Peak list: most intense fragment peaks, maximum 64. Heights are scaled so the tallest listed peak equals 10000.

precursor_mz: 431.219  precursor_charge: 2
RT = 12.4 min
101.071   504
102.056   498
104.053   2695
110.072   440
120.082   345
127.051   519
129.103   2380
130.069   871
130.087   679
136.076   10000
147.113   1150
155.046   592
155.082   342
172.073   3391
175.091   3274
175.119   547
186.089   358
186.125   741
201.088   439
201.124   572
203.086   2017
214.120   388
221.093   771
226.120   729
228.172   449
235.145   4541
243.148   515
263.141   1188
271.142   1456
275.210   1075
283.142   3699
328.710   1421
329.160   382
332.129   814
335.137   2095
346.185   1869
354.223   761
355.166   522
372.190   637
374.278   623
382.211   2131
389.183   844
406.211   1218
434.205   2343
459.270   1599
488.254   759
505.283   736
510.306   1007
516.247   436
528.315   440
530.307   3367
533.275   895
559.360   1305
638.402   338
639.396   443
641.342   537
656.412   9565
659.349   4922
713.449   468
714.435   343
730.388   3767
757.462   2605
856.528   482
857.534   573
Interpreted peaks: 102.056 -> E immonium, 104.053 -> M immonium, 175.091 -> a2, 175.119 -> y1, 203.086 -> b2, 329.160 -> y3-NH3, 332.129 -> b3, 346.185 -> y3, 459.270 -> y4, 488.254 -> a5, 516.247 -> b5, 530.307 -> y5, 641.342 -> y6-H2O, 659.349 -> y6, 730.388 -> y7
Putative IDs:
  MAEALGNR	0.99
Modifications: none; Explained intensity: 28%; Bond coverage: 6 of 7; Measured neutral mass: 860.423 Da; Order taken from the database: G6-N7
Probable second peptide in the scan: VYGNVTPGQVKK (3+, m/z 430.58): 147.113 -> y1, 263.141 -> b2, 275.210 -> y2, 374.278 -> y3, 434.205 -> b4, 533.275 -> b5, 559.360 -> y5, 656.412 -> y6, 757.462 -> y7, 856.528 -> y8

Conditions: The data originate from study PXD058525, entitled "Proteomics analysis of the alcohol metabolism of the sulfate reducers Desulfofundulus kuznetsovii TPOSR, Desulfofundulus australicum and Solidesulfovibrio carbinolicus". Conditions of this sample: material: cells; genotype: wild type; treatment: electron donor: methanol; dose: 20 mM; medium: sulfate basal medium with cobalt and vitamin B12; time: mid-exponential phase. Proteins were digested with trypsin. Spectra were recorded on Orbitrap Exploris 480 using HCD fragmentation.